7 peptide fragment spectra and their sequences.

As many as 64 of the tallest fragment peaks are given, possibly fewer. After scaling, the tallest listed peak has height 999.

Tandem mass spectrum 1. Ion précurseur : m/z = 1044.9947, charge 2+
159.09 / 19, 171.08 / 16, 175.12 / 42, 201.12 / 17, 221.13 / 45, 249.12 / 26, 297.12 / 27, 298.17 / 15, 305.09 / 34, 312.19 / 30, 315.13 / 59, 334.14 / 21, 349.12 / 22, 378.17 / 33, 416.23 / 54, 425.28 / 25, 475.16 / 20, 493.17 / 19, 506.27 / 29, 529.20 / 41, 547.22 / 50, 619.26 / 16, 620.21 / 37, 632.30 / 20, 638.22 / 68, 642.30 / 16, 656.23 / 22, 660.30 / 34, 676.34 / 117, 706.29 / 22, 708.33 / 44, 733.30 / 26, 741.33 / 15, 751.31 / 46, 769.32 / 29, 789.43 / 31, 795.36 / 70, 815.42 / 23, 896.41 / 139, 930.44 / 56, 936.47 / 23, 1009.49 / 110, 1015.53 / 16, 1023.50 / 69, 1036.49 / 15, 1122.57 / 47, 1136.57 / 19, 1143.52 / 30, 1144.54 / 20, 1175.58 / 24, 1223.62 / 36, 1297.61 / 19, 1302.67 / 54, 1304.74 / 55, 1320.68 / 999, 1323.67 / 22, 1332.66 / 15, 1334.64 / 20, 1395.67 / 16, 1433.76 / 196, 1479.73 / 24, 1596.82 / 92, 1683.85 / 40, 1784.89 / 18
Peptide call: SGC[+57.0215]TSYLPTLITSSDDLMK - 99%
Share of listed intensity explained: 65%
What each peak is:
159.09 / 19 [none], 171.08 / 16 [none], 175.12 / 42 [none], 201.12 / 17 [none], 221.13 / 45 [none], 249.12 / 26 [none], 297.12 / 27 [none], 298.17 / 15 [none], 305.09 / 34 [b(3)], 312.19 / 30 [internal LPT], 315.13 / 59 [none], 334.14 / 21 [none], 349.12 / 22 [internal C[+57.0215]TS], 378.17 / 33 [none], 416.23 / 54 [none], 425.28 / 25 [internal LPTL], 475.16 / 20 [b(5)-H2O], 493.17 / 19 [b(5)], 506.27 / 29 [y(4)], 529.20 / 41 [none], 547.22 / 50 [none], 619.26 / 16 [none], 620.21 / 37 [none], 632.30 / 20 [none], 638.22 / 68 [b(6)-H2O], 642.30 / 16 [none], 656.23 / 22 [b(6)], 660.30 / 34 [none], 676.34 / 117 [none], 706.29 / 22 [none], 708.33 / 44 [y(6)], 733.30 / 26 [none], 741.33 / 15 [a(7)], 751.31 / 46 [b(7)-H2O], 769.32 / 29 [b(7)], 789.43 / 31 [none], 795.36 / 70 [y(7)], 815.42 / 23 [none], 896.41 / 139 [y(8)], 930.44 / 56 [none], 936.47 / 23 [none], 1009.49 / 110 [y(9)], 1015.53 / 16 [none], 1023.50 / 69 [none], 1036.49 / 15 [parent-NH3 2+], 1122.57 / 47 [y(10)], 1136.57 / 19 [none], 1143.52 / 30 [none], 1144.54 / 20 [none], 1175.58 / 24 [b(11)-H2O], 1223.62 / 36 [y(11)], 1297.61 / 19 [none], 1302.67 / 54 [y(12)-H2O], 1304.74 / 55 [none], 1320.68 / 999 [y(12)], 1323.67 / 22 [none], 1332.66 / 15 [none], 1334.64 / 20 [none], 1395.67 / 16 [none], 1433.76 / 196 [y(13)], 1479.73 / 24 [none], 1596.82 / 92 [y(14)], 1683.85 / 40 [y(15)], 1784.89 / 18 [y(16)]

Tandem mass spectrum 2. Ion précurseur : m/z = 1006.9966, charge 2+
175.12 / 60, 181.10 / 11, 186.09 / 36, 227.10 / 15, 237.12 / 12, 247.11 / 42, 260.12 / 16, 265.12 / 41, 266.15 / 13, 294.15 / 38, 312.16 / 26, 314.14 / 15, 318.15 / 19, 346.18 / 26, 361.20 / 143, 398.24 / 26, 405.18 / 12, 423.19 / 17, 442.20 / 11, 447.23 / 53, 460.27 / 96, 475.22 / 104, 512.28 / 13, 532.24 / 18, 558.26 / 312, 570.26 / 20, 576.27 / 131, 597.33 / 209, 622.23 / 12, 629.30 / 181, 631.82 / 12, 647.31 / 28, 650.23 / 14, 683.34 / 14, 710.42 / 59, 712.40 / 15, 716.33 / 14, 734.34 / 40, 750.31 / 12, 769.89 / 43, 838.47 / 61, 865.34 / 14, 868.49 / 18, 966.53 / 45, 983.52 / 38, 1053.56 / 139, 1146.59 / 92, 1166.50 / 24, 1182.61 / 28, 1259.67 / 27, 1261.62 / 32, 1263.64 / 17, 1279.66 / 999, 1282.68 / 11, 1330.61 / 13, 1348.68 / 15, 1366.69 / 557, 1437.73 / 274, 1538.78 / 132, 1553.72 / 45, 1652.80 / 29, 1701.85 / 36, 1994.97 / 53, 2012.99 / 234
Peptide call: [-17.0265]-QTVYTASPESQQIHVWR - 99%
Share of listed intensity explained: 88%
From protein: 6-phosphogluconolactonase (pgl, A0AB37VKR2)
Position in protein: 3-19
Taxon: Enterobacter cloacae
What each peak is:
175.12 / 60 [y(1)], 181.10 / 11 [none], 186.09 / 36 [none], 227.10 / 15 [internal PE], 237.12 / 12 [internal YT-CO], 247.11 / 42 [internal YT-H2O], 260.12 / 16 [internal TAS], 265.12 / 41 [internal YT], 266.15 / 13 [none], 294.15 / 38 [b(3)-H2O], 312.16 / 26 [b(3)], 314.14 / 15 [internal SPE], 318.15 / 19 [none], 346.18 / 26 [none], 361.20 / 143 [y(2)], 398.24 / 26 [none], 405.18 / 12 [none], 423.19 / 17 [internal YTAS], 442.20 / 11 [internal PESQ], 447.23 / 53 [a(4)], 460.27 / 96 [y(3)], 475.22 / 104 [b(4)], 512.28 / 13 [none], 532.24 / 18 [none], 558.26 / 312 [b(5)-H2O], 570.26 / 20 [internal PESQQ], 576.27 / 131 [b(5)], 597.33 / 209 [y(4)], 622.23 / 12 [none], 629.30 / 181 [b(6)-H2O], 631.82 / 12 [y(10)-NH3 2+], 647.31 / 28 [b(6)], 650.23 / 14 [none], 683.34 / 14 [internal PESQQI], 710.42 / 59 [y(5)], 712.40 / 15 [none], 716.33 / 14 [b(7)-H2O], 734.34 / 40 [b(7)], 750.31 / 12 [none], 769.89 / 43 [y(13) 2+], 838.47 / 61 [y(6)], 865.34 / 14 [none], 868.49 / 18 [none], 966.53 / 45 [y(7)], 983.52 / 38 [none], 1053.56 / 139 [y(8)], 1146.59 / 92 [none], 1166.50 / 24 [none], 1182.61 / 28 [y(9)], 1259.67 / 27 [none], 1261.62 / 32 [none], 1263.64 / 17 [none], 1279.66 / 999 [y(10)], 1282.68 / 11 [none], 1330.61 / 13 [none], 1348.68 / 15 [y(11)-H2O], 1366.69 / 557 [y(11)], 1437.73 / 274 [y(12)], 1538.78 / 132 [y(13)], 1553.72 / 45 [b(14)], 1652.80 / 29 [b(15)], 1701.85 / 36 [y(14)], 1994.97 / 53 [none], 2012.99 / 234 [parent]

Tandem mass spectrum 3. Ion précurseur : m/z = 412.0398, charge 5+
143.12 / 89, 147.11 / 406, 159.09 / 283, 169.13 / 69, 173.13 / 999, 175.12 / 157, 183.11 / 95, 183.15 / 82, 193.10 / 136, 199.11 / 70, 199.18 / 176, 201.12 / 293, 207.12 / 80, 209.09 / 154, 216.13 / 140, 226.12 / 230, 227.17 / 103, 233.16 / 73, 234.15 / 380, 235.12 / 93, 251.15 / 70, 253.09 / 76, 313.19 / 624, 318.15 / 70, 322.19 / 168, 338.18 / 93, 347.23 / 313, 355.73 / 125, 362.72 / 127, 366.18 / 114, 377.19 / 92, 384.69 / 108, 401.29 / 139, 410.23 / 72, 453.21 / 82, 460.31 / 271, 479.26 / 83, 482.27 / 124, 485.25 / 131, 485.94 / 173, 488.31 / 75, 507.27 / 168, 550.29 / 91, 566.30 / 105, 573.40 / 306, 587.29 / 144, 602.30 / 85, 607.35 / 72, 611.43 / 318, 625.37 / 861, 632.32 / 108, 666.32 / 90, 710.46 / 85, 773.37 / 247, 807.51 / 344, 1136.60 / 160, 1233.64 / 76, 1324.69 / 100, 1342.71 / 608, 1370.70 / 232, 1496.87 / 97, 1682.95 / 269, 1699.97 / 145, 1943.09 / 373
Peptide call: LDKWQTHLINPHIILSK - 99%
Share of listed intensity explained: 31%
What each peak is:
143.12 / 89 [none], 147.11 / 406 [y(1)], 159.09 / 283 [Imm-W], 169.13 / 69 [none], 173.13 / 999 [none], 175.12 / 157 [none], 183.11 / 95 [none], 183.15 / 82 [none], 193.10 / 136 [none], 199.11 / 70 [none], 199.18 / 176 [none], 201.12 / 293 [a(2)], 207.12 / 80 [none], 209.09 / 154 [none], 216.13 / 140 [y(2)-H2O], 226.12 / 230 [none], 227.17 / 103 [none], 233.16 / 73 [none], 234.15 / 380 [y(2)], 235.12 / 93 [none], 251.15 / 70 [none], 253.09 / 76 [none], 313.19 / 624 [none], 318.15 / 70 [none], 322.19 / 168 [none], 338.18 / 93 [none], 347.23 / 313 [y(3)], 355.73 / 125 [y(6) 2+], 362.72 / 127 [none], 366.18 / 114 [none], 377.19 / 92 [none], 384.69 / 108 [none], 401.29 / 139 [none], 410.23 / 72 [none], 453.21 / 82 [none], 460.31 / 271 [y(4)], 479.26 / 83 [none], 482.27 / 124 [none], 485.25 / 131 [none], 485.94 / 173 [none], 488.31 / 75 [none], 507.27 / 168 [none], 550.29 / 91 [none], 566.30 / 105 [none], 573.40 / 306 [y(5)], 587.29 / 144 [none], 602.30 / 85 [none], 607.35 / 72 [none], 611.43 / 318 [none], 625.37 / 861 [none], 632.32 / 108 [none], 666.32 / 90 [none], 710.46 / 85 [y(6)], 773.37 / 247 [none], 807.51 / 344 [y(7)], 1136.60 / 160 [none], 1233.64 / 76 [none], 1324.69 / 100 [none], 1342.71 / 608 [none], 1370.70 / 232 [none], 1496.87 / 97 [y(13)-NH3], 1682.95 / 269 [y(14)-NH3], 1699.97 / 145 [y(14)], 1943.09 / 373 [y(16)]

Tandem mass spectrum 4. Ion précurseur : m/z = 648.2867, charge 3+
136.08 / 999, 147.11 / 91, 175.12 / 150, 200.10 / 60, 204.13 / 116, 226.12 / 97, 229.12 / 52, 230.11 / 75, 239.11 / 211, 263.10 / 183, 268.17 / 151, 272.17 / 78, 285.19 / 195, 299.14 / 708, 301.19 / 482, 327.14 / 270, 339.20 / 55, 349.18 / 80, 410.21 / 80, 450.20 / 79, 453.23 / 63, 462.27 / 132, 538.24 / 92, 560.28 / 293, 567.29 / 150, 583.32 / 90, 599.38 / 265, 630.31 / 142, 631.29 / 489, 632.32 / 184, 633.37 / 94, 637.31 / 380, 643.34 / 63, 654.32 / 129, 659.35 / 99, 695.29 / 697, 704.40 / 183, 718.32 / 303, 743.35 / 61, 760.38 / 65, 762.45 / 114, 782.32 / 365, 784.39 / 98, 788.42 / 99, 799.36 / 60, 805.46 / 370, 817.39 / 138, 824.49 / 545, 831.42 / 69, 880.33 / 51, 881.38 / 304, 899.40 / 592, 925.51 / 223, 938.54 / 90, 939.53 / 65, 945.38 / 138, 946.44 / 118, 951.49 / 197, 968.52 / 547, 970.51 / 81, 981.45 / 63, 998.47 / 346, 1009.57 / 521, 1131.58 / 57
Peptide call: THNQGVFDVYSPEM[+15.9949]M[+15.9949]R - 99%
Share of listed intensity explained: 39%
What each peak is:
136.08 / 999 [Imm-Y], 147.11 / 91 [none], 175.12 / 150 [y(1)], 200.10 / 60 [none], 204.13 / 116 [none], 226.12 / 97 [none], 229.12 / 52 [none], 230.11 / 75 [none], 239.11 / 211 [b(2)], 263.10 / 183 [none], 268.17 / 151 [none], 272.17 / 78 [none], 285.19 / 195 [none], 299.14 / 708 [none], 301.19 / 482 [none], 327.14 / 270 [none], 339.20 / 55 [none], 349.18 / 80 [none], 410.21 / 80 [none], 450.20 / 79 [b(8) 2+], 453.23 / 63 [none], 462.27 / 132 [none], 538.24 / 92 [b(5)], 560.28 / 293 [none], 567.29 / 150 [none], 583.32 / 90 [none], 599.38 / 265 [none], 630.31 / 142 [none], 631.29 / 489 [y(5)-CH4SO], 632.32 / 184 [none], 633.37 / 94 [none], 637.31 / 380 [b(6)], 643.34 / 63 [none], 654.32 / 129 [none], 659.35 / 99 [none], 695.29 / 697 [y(5)], 704.40 / 183 [none], 718.32 / 303 [y(6)-CH4SO], 743.35 / 61 [none], 760.38 / 65 [none], 762.45 / 114 [none], 782.32 / 365 [y(6)], 784.39 / 98 [none], 788.42 / 99 [none], 799.36 / 60 [none], 805.46 / 370 [none], 817.39 / 138 [none], 824.49 / 545 [none], 831.42 / 69 [none], 880.33 / 51 [none], 881.38 / 304 [y(7)-CH4SO], 899.40 / 592 [b(8)], 925.51 / 223 [none], 938.54 / 90 [none], 939.53 / 65 [none], 945.38 / 138 [y(7)], 946.44 / 118 [none], 951.49 / 197 [none], 968.52 / 547 [none], 970.51 / 81 [none], 981.45 / 63 [b(9)-NH3], 998.47 / 346 [b(9)], 1009.57 / 521 [none], 1131.58 / 57 [none]

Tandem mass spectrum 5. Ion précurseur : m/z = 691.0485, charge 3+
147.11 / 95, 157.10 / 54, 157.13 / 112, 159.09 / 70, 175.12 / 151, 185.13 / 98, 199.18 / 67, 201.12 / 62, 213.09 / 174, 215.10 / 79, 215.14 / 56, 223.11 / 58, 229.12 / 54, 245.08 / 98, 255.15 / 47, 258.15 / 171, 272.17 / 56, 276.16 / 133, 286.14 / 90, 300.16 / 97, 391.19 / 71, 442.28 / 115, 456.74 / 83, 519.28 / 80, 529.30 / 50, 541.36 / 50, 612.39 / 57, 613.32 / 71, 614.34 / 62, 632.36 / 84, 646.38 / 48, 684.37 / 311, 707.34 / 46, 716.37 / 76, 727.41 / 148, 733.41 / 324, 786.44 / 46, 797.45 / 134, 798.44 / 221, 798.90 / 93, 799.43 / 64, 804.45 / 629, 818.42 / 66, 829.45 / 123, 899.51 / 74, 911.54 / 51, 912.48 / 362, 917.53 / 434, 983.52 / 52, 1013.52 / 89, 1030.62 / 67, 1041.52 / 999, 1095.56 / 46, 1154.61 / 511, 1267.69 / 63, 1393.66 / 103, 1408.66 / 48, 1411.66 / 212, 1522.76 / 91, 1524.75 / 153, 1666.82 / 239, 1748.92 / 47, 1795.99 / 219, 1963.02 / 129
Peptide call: VRDIEALDELLATLKDEK - 99%
Share of listed intensity explained: 62%
From protein: 7-carboxy-7-deazaguanine synthase (queE, A0A7H8UDT5)
Position in protein: 165-182
Taxon: Enterobacter cloacae
What each peak is:
147.11 / 95 [y(1)], 157.10 / 54 [none], 157.13 / 112 [internal AL-CO], 159.09 / 70 [none], 175.12 / 151 [none], 185.13 / 98 [internal AL], 199.18 / 67 [none], 201.12 / 62 [internal DI-CO], 213.09 / 174 [none], 215.10 / 79 [none], 215.14 / 56 [internal TL], 223.11 / 58 [none], 229.12 / 54 [internal DI], 245.08 / 98 [internal DE], 255.15 / 47 [none], 258.15 / 171 [y(2)-H2O], 272.17 / 56 [none], 276.16 / 133 [y(2)], 286.14 / 90 [none], 300.16 / 97 [internal ALD], 391.19 / 71 [y(3)], 442.28 / 115 [none], 456.74 / 83 [b(8) 2+], 519.28 / 80 [y(4)], 529.30 / 50 [none], 541.36 / 50 [none], 612.39 / 57 [none], 613.32 / 71 [none], 614.34 / 62 [none], 632.36 / 84 [y(5)], 646.38 / 48 [none], 684.37 / 311 [b(6)], 707.34 / 46 [none], 716.37 / 76 [none], 727.41 / 148 [none], 733.41 / 324 [y(6)], 786.44 / 46 [y(7)-H2O], 797.45 / 134 [b(7)], 798.44 / 221 [none], 798.90 / 93 [none], 799.43 / 64 [none], 804.45 / 629 [y(7)], 818.42 / 66 [none], 829.45 / 123 [none], 899.51 / 74 [none], 911.54 / 51 [none], 912.48 / 362 [b(8)], 917.53 / 434 [y(8)], 983.52 / 52 [none], 1013.52 / 89 [a(9)], 1030.62 / 67 [y(9)], 1041.52 / 999 [b(9)], 1095.56 / 46 [none], 1154.61 / 511 [b(10)], 1267.69 / 63 [b(11)], 1393.66 / 103 [none], 1408.66 / 48 [none], 1411.66 / 212 [none], 1522.76 / 91 [none], 1524.75 / 153 [none], 1666.82 / 239 [none], 1748.92 / 47 [none], 1795.99 / 219 [b(16)], 1963.02 / 129 [none]

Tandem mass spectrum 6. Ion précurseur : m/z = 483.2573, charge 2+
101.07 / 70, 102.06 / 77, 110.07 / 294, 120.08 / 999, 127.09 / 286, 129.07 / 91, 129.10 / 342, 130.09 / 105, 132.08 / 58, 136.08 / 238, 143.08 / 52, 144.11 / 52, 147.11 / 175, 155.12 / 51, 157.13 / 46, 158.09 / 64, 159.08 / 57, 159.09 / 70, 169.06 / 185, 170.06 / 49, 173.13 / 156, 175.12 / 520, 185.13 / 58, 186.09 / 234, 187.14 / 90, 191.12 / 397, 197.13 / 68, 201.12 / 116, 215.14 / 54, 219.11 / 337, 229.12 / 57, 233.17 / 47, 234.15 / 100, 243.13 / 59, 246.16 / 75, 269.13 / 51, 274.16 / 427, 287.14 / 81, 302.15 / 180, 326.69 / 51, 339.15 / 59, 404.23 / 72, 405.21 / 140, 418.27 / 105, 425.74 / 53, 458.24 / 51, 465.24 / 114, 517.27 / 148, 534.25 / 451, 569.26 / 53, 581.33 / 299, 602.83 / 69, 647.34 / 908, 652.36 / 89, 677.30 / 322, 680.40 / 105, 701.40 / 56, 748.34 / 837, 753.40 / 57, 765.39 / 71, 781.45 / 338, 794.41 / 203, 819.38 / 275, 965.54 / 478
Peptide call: SIM[+15.9949]LTGTAR - 90%
Share of listed intensity explained: 10%
What each peak is:
101.07 / 70 [none], 102.06 / 77 [none], 110.07 / 294 [none], 120.08 / 999 [none], 127.09 / 286 [none], 129.07 / 91 [none], 129.10 / 342 [none], 130.09 / 105 [none], 132.08 / 58 [none], 136.08 / 238 [none], 143.08 / 52 [none], 144.11 / 52 [none], 147.11 / 175 [none], 155.12 / 51 [none], 157.13 / 46 [none], 158.09 / 64 [y(1)-NH3], 159.08 / 57 [none], 159.09 / 70 [none], 169.06 / 185 [none], 170.06 / 49 [none], 173.13 / 156 [a(2)], 175.12 / 520 [y(1)], 185.13 / 58 [none], 186.09 / 234 [none], 187.14 / 90 [none], 191.12 / 397 [none], 197.13 / 68 [none], 201.12 / 116 [b(2)], 215.14 / 54 [none], 219.11 / 337 [none], 229.12 / 57 [none], 233.17 / 47 [none], 234.15 / 100 [none], 243.13 / 59 [none], 246.16 / 75 [y(2)], 269.13 / 51 [none], 274.16 / 427 [none], 287.14 / 81 [none], 302.15 / 180 [none], 326.69 / 51 [none], 339.15 / 59 [none], 404.23 / 72 [y(4)], 405.21 / 140 [none], 418.27 / 105 [none], 425.74 / 53 [none], 458.24 / 51 [none], 465.24 / 114 [none], 517.27 / 148 [none], 534.25 / 451 [none], 569.26 / 53 [none], 581.33 / 299 [none], 602.83 / 69 [none], 647.34 / 908 [none], 652.36 / 89 [none], 677.30 / 322 [none], 680.40 / 105 [none], 701.40 / 56 [y(7)-CH4SO], 748.34 / 837 [none], 753.40 / 57 [none], 765.39 / 71 [y(7)], 781.45 / 338 [none], 794.41 / 203 [none], 819.38 / 275 [none], 965.54 / 478 [none]

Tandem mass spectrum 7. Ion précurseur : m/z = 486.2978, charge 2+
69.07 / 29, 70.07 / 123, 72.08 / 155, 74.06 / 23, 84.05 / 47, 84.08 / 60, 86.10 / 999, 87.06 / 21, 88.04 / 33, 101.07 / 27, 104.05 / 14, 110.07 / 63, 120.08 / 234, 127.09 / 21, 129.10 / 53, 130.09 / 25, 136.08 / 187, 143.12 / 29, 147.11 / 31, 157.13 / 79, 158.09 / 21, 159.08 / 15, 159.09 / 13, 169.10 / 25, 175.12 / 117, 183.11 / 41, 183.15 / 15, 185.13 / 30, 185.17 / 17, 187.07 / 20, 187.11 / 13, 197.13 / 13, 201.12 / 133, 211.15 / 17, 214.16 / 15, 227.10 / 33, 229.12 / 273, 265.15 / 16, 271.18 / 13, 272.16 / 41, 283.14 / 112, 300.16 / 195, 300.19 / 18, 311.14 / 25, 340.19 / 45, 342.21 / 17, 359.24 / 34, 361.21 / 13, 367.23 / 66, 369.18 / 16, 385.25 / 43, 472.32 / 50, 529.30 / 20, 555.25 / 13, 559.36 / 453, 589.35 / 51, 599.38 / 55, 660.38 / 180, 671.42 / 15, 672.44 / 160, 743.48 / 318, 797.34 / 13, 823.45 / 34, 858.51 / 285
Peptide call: IDAISIALR - 99%
Share of listed intensity explained: 61%
What each peak is:
69.07 / 29 [none], 70.07 / 123 [none], 72.08 / 155 [none], 74.06 / 23 [none], 84.05 / 47 [none], 84.08 / 60 [none], 86.10 / 999 [Imm-L/I], 87.06 / 21 [none], 88.04 / 33 [Imm-D], 101.07 / 27 [none], 104.05 / 14 [none], 110.07 / 63 [none], 120.08 / 234 [none], 127.09 / 21 [none], 129.10 / 53 [none], 130.09 / 25 [none], 136.08 / 187 [none], 143.12 / 29 [none], 147.11 / 31 [none], 157.13 / 79 [internal AI-CO], 158.09 / 21 [y(1)-NH3], 159.08 / 15 [internal DA-CO], 159.09 / 13 [none], 169.10 / 25 [none], 175.12 / 117 [y(1)], 183.11 / 41 [none], 183.15 / 15 [none], 185.13 / 30 [internal AI], 185.17 / 17 [none], 187.07 / 20 [internal DA], 187.11 / 13 [none], 197.13 / 13 [none], 201.12 / 133 [a(2)], 211.15 / 17 [none], 214.16 / 15 [none], 227.10 / 33 [none], 229.12 / 273 [b(2)], 265.15 / 16 [none], 271.18 / 13 [y(2)-NH3], 272.16 / 41 [a(3)], 283.14 / 112 [none], 300.16 / 195 [b(3)], 300.19 / 18 [none], 311.14 / 25 [none], 340.19 / 45 [none], 342.21 / 17 [y(3)-NH3], 359.24 / 34 [y(3)], 361.21 / 13 [none], 367.23 / 66 [none], 369.18 / 16 [none], 385.25 / 43 [none], 472.32 / 50 [y(4)], 529.30 / 20 [none], 555.25 / 13 [none], 559.36 / 453 [y(5)], 589.35 / 51 [none], 599.38 / 55 [none], 660.38 / 180 [none], 671.42 / 15 [none], 672.44 / 160 [y(6)], 743.48 / 318 [y(7)], 797.34 / 13 [none], 823.45 / 34 [none], 858.51 / 285 [y(8)]

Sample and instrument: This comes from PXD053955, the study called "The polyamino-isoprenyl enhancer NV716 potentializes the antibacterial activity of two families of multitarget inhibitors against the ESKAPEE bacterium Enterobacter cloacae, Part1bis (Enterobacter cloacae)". The sample originates from Enterobacter cloacae. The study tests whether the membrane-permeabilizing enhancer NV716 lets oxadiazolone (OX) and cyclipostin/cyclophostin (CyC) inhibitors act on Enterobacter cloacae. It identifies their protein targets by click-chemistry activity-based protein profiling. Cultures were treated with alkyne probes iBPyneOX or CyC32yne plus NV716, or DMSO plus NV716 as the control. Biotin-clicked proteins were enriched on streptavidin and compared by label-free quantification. Digestion was done with trypsin. The instrument used was Q Exactive Plus. Note that fragments of known charge are reported as if singly charged.